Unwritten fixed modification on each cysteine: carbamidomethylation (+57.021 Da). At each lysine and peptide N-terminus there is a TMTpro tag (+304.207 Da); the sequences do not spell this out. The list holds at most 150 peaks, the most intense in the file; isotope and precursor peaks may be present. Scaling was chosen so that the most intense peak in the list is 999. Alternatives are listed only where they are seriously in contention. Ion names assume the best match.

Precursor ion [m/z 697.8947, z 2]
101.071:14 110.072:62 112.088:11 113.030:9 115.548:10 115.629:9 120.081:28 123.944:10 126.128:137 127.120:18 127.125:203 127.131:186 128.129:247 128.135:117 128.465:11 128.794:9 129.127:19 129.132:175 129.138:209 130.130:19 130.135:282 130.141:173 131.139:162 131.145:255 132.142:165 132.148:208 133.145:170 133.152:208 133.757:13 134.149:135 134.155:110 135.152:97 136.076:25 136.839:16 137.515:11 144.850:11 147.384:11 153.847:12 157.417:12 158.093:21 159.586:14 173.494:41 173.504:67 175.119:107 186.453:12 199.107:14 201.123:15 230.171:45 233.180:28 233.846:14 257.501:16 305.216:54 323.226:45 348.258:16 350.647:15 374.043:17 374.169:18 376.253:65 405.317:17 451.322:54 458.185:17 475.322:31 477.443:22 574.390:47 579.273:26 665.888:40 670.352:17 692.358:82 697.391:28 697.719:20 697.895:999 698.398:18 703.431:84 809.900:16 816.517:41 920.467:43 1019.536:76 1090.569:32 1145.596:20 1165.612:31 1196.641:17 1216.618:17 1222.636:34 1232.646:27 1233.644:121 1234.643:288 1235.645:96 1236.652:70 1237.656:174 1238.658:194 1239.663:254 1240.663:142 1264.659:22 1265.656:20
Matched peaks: {"697.895": "precursor^2", "130.135": "tag reporter", "131.145": "tag reporter", "128.129": "tag reporter", "129.138": "tag reporter", "132.148": "tag reporter", "133.152": "tag reporter", "127.125": "tag reporter", "127.131": "tag reporter", "129.132": "tag reporter", "130.141": "tag reporter", "133.145": "tag reporter", "132.142": "tag reporter", "131.139": "tag reporter", "126.128": "tag reporter", "134.149": "tag reporter", "128.135": "tag reporter", "134.155": "tag reporter", "175.119": "y(1)", "135.152": "tag reporter", "703.431": "b(4)", "692.358": "y(6)", "1019.536": "y(9)", "376.253": "b(1)", "305.216": "tag ion", "574.390": "b(3)", "920.467": "y(8)", "816.517": "b(5)", "475.322": "b(2)", "579.273": "y(5)", "158.093": "y(1)-NH3", "129.127": "tag reporter", "130.130": "tag reporter", "374.169": "y(3)-NH3", "127.120": "tag reporter", "698.398": "precursor^2 isotope", "348.258": "a(1)", "112.088": "R-NH3 immonium"}
Sequence: AVVEISTSER (confident)
Formula: C53[13C]7H104N14[15N]2O21 | Error: +0.8 ppm | Backbone bonds with an ion: 6 of 9 | Source protein: Inner centromere protein (Incenp, Q9WU62) | Protein positions: 155-164 | Species: Mus musculus | Stretches of unproven order: S6-E9

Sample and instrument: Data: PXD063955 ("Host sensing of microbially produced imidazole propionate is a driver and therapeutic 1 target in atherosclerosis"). Biological source: Mus musculus. The protease here was trypsin. The instrument was Orbitrap Fusion, and the fragmentation method was HCD.